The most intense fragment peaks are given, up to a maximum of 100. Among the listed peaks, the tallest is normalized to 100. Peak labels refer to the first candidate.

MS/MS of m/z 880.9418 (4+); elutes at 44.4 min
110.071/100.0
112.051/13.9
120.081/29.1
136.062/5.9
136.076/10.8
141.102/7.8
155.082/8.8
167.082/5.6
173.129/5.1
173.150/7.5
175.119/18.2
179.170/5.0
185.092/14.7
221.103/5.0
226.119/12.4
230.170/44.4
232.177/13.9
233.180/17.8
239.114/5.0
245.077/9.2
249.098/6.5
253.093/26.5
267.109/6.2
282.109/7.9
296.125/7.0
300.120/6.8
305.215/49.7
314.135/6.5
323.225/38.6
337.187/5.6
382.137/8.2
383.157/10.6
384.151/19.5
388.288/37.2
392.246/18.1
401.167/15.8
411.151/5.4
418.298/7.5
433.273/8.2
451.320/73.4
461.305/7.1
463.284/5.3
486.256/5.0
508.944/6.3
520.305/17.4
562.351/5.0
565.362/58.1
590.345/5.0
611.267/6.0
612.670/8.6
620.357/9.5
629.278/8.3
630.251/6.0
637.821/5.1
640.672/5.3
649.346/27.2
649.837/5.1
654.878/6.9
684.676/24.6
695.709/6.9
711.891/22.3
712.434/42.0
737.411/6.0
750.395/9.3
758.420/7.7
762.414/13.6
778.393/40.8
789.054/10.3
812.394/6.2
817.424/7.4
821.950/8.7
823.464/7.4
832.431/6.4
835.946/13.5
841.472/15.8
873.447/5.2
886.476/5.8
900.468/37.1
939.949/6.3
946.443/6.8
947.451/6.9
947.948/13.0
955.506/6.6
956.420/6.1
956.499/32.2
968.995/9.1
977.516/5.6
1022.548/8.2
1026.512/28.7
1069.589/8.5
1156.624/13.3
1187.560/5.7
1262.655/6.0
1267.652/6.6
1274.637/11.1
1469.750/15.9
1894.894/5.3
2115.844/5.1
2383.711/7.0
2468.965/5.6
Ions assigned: y1 +K(+304.21) 451.32; y2 +N 565.36; y3 +F 712.43; y4 +E 841.47; y5 +D 956.50; y6 +I 1069.59; y7 +S 1156.62; y10 +PSE 1469.75; b1 +(+304.21)-S 392.25; b2 +Q 520.31; b3 +E 649.35; b4 +E 778.39; b7++ +PK(+304.21)D 711.89; b8++ +T 762.41; b9++ +F 835.95; b10++ +E 900.47; b11++ +H 969.00; b12++ +D 1026.51; b12+++ 684.68; b15+++ +PSE 789.05; y4-H2O 823.46; y8-H2O 1267.65; a4 750.40; internal PS-H2O 167.08; internal PS 185.09; internal EH-CO 239.11; internal DE 245.08; internal EH-H2O 249.10; internal HD 253.09; internal EH 267.11; internal DPS-H2O 282.11; internal PSE-H2O 296.13; internal DPS 300.12; internal PSE 314.14; internal EHD 382.14; internal PSES 401.17; internal PSESID 629.28; internal PK(+304.21)DTFE 1022.55; imm H 110.07; imm F 120.08; tag ion 305.22
Putative peptide: (+304.21)-SQEEPK(+304.21)DTFEHDPSESIDEFNK(+304.21)
How sure: 99%
Elemental formula: C135[13C]21H237N31[15N]6O54
Error: -2.3 ppm
Intensity explained: 61%
Bond coverage: 17 of 21
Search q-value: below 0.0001
From protein: Bcl-2-associated transcription factor 1 (BCLAF1, Q9NYF8)
Species: Homo sapiens
Observed mass: 3519.738 Da

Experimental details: This one is from Homo sapiens. Sample conditions: strain: LNCaP; material: nuclear lysate. Protein digestion was performed with trypsin. MS2 spectra: HCD, acquired on Orbitrap Exploris 480.